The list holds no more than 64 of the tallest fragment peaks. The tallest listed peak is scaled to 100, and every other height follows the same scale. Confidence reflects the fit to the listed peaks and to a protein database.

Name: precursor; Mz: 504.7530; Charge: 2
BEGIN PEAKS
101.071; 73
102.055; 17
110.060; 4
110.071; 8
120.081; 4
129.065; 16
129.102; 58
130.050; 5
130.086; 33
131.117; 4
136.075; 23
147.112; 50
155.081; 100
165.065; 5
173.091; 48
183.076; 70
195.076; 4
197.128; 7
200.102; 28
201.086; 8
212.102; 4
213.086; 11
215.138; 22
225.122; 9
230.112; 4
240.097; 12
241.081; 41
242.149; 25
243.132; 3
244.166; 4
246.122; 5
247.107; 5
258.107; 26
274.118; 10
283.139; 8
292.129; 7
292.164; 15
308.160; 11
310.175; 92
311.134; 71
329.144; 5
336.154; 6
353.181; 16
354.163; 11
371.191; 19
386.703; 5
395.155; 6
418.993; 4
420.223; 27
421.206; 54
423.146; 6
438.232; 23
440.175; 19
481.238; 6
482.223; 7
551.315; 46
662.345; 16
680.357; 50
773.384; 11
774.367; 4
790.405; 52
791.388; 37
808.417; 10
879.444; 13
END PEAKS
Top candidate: EAQELQYK - 99%
Elemental formula: C44H69N11O16
Matched intensity: 77%
Bonds covered: 7 of 7
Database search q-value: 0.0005
Protein: Aldolase (DASC09_009870, A0AAV5QGD9)
Location: 239-246
Neutral mass: 1007.491 Da
Residues whose order the peaks leave open: none
Interpreted peaks: 101.071 (imm(Q)); 102.055 (a1); 129.102 (y1-H2O); 130.086 (y1-NH3); 136.075 (imm(Y)); 147.112 (y1); 173.091 (a2); 183.076 (b2-H2O); 200.102 (internal-AQ); 201.086 (b2); 215.138 (internal-EL-CO); 225.122 (internal-EL-H2O); 230.112 (internal-QE-CO); 240.097 (internal-QE-H2O); 242.149 (internal-LQ); 243.132 (internal-EL); 258.107 (internal-QE); 292.129 (internal-QY); 292.164 (y2-H2O); 310.175 (y2); 311.134 (b3-H2O); 329.144 (b3); 353.181 (internal-QEL-H2O); 371.191 (internal-QEL); 420.223 (y3-H2O); 421.206 (y3-NH3); 438.232 (y3); 440.175 (b4-H2O); 551.315 (y4); 662.345 (y5-H2O); 680.357 (y5); 790.405 (y6-H2O); 791.388 (y6-NH3); 808.417 (y6); 879.444 (y7)

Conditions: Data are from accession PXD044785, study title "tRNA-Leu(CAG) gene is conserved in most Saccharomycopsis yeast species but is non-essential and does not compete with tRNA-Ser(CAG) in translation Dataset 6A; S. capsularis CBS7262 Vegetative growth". The sample under study is from Saccharomycopsis capsularis. Sample details: strain: CBS7262; material: cells; time: vegetative growth, 3 days; medium: YPD agar. Protein digestion was performed with trypsin. Data acquired on Q Exactive. The peak lists were processed by MaxQuant, which moves fragments of known charge to their 1+ m/z.